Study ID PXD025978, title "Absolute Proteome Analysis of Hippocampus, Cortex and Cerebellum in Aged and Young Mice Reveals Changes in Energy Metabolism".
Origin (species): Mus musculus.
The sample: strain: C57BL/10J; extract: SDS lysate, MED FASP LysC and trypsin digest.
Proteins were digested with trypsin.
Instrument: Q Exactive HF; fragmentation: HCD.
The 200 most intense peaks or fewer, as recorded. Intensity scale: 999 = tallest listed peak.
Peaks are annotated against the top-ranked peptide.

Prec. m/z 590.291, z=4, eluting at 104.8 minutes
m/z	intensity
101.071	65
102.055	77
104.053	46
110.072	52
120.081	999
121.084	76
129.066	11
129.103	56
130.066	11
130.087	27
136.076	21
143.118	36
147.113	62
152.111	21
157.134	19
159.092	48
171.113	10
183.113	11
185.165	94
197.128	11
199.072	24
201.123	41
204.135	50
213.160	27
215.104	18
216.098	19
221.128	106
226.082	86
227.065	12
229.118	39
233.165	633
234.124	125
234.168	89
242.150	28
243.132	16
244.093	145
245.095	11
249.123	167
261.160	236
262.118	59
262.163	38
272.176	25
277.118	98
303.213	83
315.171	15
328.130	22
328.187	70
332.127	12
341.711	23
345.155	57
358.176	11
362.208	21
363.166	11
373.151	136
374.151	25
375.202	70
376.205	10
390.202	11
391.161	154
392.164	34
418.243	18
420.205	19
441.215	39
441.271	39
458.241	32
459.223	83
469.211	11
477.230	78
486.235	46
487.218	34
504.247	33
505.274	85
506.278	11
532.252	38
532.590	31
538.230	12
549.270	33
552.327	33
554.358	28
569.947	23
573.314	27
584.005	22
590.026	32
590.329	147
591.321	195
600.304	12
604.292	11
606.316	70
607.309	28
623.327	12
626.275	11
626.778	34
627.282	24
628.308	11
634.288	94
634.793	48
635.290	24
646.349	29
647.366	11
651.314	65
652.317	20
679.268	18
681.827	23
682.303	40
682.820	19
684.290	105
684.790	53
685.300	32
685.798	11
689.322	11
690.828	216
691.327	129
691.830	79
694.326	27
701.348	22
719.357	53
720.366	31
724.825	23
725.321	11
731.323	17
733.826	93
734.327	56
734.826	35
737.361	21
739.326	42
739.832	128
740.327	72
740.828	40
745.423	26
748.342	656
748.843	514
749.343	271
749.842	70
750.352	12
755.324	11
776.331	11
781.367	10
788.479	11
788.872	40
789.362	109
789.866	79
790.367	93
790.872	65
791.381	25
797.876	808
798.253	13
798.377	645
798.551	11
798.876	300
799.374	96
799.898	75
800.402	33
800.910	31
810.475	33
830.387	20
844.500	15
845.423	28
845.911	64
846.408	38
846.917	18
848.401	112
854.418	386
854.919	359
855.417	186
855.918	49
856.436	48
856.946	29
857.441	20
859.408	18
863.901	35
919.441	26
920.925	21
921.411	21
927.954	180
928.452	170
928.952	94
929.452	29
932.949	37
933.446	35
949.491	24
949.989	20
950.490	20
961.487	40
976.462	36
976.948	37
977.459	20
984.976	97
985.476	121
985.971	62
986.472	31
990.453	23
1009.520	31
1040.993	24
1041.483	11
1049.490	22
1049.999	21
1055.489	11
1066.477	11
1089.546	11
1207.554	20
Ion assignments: immonium F at 120.081 | y14^2 at 797.876 | y13^2 at 748.342 | y14^2 M+1 at 798.377 | a2 at 233.165 | y13^2 M+1 at 748.843 | y15^2 at 854.418 | y15^2 M+1 at 854.919 | y14^2 M+2 at 798.876 | y13^2 M+2 at 749.343 | b2 at 261.160 | y12^2 at 690.828 | y15^2 M+2 at 855.417 | y16^2 at 927.954 | y16^2 M+1 at 928.452 | internal FE-CO at 249.123 | internal FEN at 391.161 | internal EN at 244.093 | internal FEN-H2O at 373.151 | y12^2 M+1 at 691.327 | y13-NH3^2 at 739.832 | internal NF-CO at 234.124 | y17^2 M+1 at 985.476 | y14-NH3^2 at 789.362 | internal FE at 277.118 | y17^2 at 984.976 | y14^2 M+3 at 799.374 | internal LV-CO at 185.165 | y16^2 M+2 at 928.952 | y11^2 at 634.288 | y14-NH3^2 M+2 at 790.367 | a2 M+1 at 234.168 | internal EN-H2O at 226.082 | y4 at 505.274 | y2 at 303.213 | y12^2 M+2 at 691.830 | y14-NH3^2 M+1 at 789.866 | immonium E at 102.055 | immonium F M+1 at 121.084 | y5 at 606.316 | internal NFL at 375.202 | internal LVD at 328.187 | y13^2 M+3 at 749.842 | b5 at 651.314 | y14-NH3^2 M+3 at 790.872 | y15-NH3^2 at 845.911 | y1 at 147.113 | y17^2 M+2 at 985.971 | internal NF at 262.118 | y1-H2O at 129.103 | y15^2 M+3 at 855.918 | y11^2 M+1 at 634.793 | b4-H2O at 486.235 | internal DI-CO at 201.123 | y14-H2O^2 at 788.872 | internal LVDI at 441.271 | internal DI at 229.118 | b2 M+1 at 262.163 | y15-NH3^2 M+1 at 846.408 | y14^3 at 532.252 | y17-NH3^2 at 976.462 | internal FEN M+1 at 392.164 | b4-NH3 at 487.218 | b4 at 504.247 | y14^3 M+1 at 532.590 | y17^2 M+3 at 986.472 | y16^2 M+3 at 929.452 | y1-NH3 at 130.087 | internal LV at 213.160 | y16-NH3^2 at 919.441 | internal FEN-H2O M+1 at 374.151 | y11^2 M+2 at 635.290 | y15^3 at 569.947 | y12-H2O^2 at 681.827 | y18^2 at 1049.490 | y18^2 M+1 at 1049.999 | a3 at 362.208 | y2^2 at 152.111 | b5 M+1 at 652.317 | internal NT at 216.098 | y15-NH3^2 M+2 at 846.917 | internal VD at 215.104 | y3 at 418.243 | internal DIC at 332.127 | internal FENF at 538.230 | internal EN M+1 at 245.095 | y8^2 at 469.211 | y4 M+1 at 506.278 | b3 at 390.202 | internal NFL M+1 at 376.205
Candidate: LFENFLVDICRACNNTSDRK (99%)
Monoisotopic mass: 2357.1256 Da; Matched intensity: 75%; Bond coverage: 14 of 19; Species: Mus musculus; Stretches of unproven order: L1-F2, C10-A12, C13-N15